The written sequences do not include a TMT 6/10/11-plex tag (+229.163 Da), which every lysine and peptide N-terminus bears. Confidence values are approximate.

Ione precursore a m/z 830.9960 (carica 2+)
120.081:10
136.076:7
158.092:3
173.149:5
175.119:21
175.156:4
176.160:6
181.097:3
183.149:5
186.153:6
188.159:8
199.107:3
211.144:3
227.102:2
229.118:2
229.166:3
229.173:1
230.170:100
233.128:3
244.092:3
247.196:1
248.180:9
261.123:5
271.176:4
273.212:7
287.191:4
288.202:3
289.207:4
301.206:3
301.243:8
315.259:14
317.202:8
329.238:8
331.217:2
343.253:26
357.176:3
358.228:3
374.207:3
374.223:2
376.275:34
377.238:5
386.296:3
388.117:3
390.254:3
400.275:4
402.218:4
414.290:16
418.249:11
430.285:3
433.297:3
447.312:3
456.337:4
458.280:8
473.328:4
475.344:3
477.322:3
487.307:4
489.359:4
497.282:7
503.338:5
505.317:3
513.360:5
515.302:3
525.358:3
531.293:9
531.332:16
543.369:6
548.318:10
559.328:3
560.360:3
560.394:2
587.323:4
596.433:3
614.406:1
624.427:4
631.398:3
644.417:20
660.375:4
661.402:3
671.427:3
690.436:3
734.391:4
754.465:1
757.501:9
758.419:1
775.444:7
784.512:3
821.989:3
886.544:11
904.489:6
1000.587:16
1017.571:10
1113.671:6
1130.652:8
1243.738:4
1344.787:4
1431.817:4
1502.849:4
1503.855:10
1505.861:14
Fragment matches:
| m/z | ion |
|---|---|
| 175.12 | y1 |
| 288.20 | y2 |
| 548.32 | y4 |
| 661.40 | y5 |
| 775.44 | y6 |
| 904.49 | y7 |
| 1017.57 | y8 |
| 1130.65 | y9 |
| 1243.74 | y10 |
| 1344.79 | y11 |
| 317.20 | b1 |
| 418.25 | b2 |
| 531.33 | b3 |
| 644.42 | b4 |
| 757.50 | b5 |
| 886.54 | b6 |
| 1000.59 | b7 |
| 1113.67 | b8 |
| 158.09 | y1-NH3 |
| 271.18 | y2-NH3 |
| 531.29 | y4-NH3 |
| 758.42 | y6-NH3 |
| 289.21 | a1 |
| 390.25 | a2 |
| 503.34 | a3 |
| 821.99 | parent-H2O^2+ |
| 357.18 | int. IEN |
| 374.21 | int. IPY |
| 136.08 | Imm-Y |
| 230.17 | cleaved tag |
Possible peptides:
* STLIIENIPYLR (99%)
Modified residues: only the fixed ones
Chemical formula: C74[13C]4H130N17[15N]O21
Precursor mass error: +0.7 ppm
Intensity explained: 47%
Bonds covered: 10 of 11
Neutral mass: 1659.977 Da
Order not fixed by the main ion series: P9-Y10

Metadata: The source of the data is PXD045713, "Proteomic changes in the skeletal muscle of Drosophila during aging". organism=Drosophila melanogaster. Recorded for this sample: run type: fraction series; strain: w1118; material: thorax (skeletal muscle), male; mixed conditions: age 1 week and 8 weeks; fraction: 6. Proteolysis: trypsin. Fragmentation: HCD; instrument: Orbitrap Fusion.